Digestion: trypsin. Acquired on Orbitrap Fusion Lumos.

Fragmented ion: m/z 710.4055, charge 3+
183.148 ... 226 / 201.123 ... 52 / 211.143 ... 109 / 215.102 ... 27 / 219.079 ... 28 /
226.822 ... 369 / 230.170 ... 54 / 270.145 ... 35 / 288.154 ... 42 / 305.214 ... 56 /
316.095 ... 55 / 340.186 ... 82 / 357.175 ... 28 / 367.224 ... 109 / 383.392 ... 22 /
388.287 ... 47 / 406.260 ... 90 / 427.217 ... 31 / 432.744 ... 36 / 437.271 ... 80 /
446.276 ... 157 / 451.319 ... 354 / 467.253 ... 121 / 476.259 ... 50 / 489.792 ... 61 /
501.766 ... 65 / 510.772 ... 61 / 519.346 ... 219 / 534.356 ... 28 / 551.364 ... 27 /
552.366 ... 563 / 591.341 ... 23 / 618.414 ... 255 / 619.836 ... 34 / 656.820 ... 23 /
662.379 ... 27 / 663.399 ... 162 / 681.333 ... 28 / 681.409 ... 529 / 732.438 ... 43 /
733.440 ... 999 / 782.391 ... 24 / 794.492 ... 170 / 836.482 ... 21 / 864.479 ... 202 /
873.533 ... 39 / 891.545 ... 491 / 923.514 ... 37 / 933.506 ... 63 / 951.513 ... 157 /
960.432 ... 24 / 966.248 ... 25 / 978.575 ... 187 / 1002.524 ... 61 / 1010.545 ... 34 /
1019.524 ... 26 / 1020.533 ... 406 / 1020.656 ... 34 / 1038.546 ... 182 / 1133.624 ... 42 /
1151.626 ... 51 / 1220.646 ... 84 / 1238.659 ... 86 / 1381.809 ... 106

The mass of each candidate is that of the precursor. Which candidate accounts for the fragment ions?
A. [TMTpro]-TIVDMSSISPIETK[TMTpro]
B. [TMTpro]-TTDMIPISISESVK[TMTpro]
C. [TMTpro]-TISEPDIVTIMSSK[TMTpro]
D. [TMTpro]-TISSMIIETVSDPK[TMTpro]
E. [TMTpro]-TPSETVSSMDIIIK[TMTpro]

(A)
Ion types: b and y; matched: 17 for A, 2 for B, 3 for C, 4 for D and 2 for E.

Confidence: high, 99%
Annotation:
| m/z | ion |
|---|---|
| 183.148 | int PI-CO |
| 201.123 | int SI |
| 211.143 | int PI |
| 215.102 | int VD |
| 219.079 | int MS |
| 270.145 | int SSI-H2O |
| 288.154 | int SSI |
| 305.214 | whole tag |
| 340.186 | int PIE |
| 406.260 | b1 |
| 427.217 | int SPIE |
| 437.271 | y5-H2O^2 |
| 446.276 | y5^2 |
| 451.319 | y1 |
| 489.792 | y6^2 |
| 519.346 | b2 |
| 534.356 | y2-H2O |
| 552.366 | y2 |
| 618.414 | b3 |
| 663.399 | y3-H2O |
| 681.409 | y3 |
| 733.440 | b4 |
| 794.492 | y4 |
| 836.482 | a5 |
| 864.479 | b5 |
| 873.533 | y5-H2O |
| 891.545 | y5 |
| 923.514 | a6 |
| 933.506 | b6-H2O |
| 951.513 | b6 |
| 978.575 | y6 |
| 1010.545 | a7 |
| 1020.533 | b7-H2O |
| 1038.546 | b7 |
| 1133.624 | b8-H2O |
| 1151.626 | b8 |
| 1220.646 | b9-H2O |
| 1238.659 | b9 |